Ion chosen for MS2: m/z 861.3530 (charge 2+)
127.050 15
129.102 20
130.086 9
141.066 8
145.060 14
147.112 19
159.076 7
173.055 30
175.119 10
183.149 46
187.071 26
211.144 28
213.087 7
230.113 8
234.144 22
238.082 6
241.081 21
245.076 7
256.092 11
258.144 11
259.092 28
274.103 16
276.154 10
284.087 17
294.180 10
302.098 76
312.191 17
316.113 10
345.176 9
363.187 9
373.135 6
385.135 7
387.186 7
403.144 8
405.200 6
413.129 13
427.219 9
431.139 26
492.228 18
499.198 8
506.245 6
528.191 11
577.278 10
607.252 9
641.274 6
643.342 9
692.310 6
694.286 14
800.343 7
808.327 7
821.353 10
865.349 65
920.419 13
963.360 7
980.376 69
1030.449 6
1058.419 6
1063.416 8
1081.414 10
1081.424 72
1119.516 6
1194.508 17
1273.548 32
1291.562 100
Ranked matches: {"ADADDDAQVEDATEEK": "85%"}
Molecular formula: C67H104N18O35
Precursor error: +0.2 ppm
Precursor neutral mass: 1720.691 Da
Residues whose order the peaks leave open: A1-D2, A3-D4, A7-Q8
Ions assigned:
127.050 15 ?
129.102 20 y1-H2O
130.086 9 y1-NH3
141.066 8 ?
145.060 14 ?
147.112 19 y1
159.076 7 a2
173.055 30 ?
175.119 10 ?
183.149 46 ?
187.071 26 b2
211.144 28 ?
213.087 7 ?
230.113 8 a3
234.144 22 ?
238.082 6 ?
241.081 21 ?
245.076 7 ?
256.092 11 ?
258.144 11 y2-H2O
259.092 28 ?
274.103 16 ?
276.154 10 y2
284.087 17 ?
294.180 10 ?
302.098 76 ?
312.191 17 ?
316.113 10 ?
345.176 9 ?
363.187 9 ?
373.135 6 b4
385.135 7 ?
387.186 7 y3-H2O
403.144 8 ?
405.200 6 y3
413.129 13 ?
427.219 9 ?
431.139 26 ?
492.228 18 ?
499.198 8 ?
506.245 6 y4
528.191 11 ?
577.278 10 y5
607.252 9 ?
641.274 6 ?
643.342 9 ?
692.310 6 y6
694.286 14 ?
800.343 7 ?
808.327 7 ?
821.353 10 y7
865.349 65 ?
920.419 13 y8
963.360 7 ?
980.376 69 ?
1030.449 6 ?
1058.419 6 ?
1063.416 8 ?
1081.414 10 ?
1081.424 72 ?
1119.516 6 y10
1194.508 17 ?
1273.548 32 ?
1291.562 100 ?

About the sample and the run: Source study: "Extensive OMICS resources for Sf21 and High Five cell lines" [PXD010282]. The study covers Spodoptera frugiperda and Trichoplusia ni. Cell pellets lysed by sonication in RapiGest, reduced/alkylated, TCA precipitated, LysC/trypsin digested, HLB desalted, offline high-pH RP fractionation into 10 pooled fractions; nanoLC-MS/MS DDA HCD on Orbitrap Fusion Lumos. The sample: strain: Sf21; material: cells; extract: tryptic peptides, high pH reversed-phase prefractionated; method: MaxQuant Andromeda peak list, HCD FTMS. Digestion: trypsin. These are deconvoluted peaks, so an ion of higher charge, the precursor included, can appear at its 1+ m/z.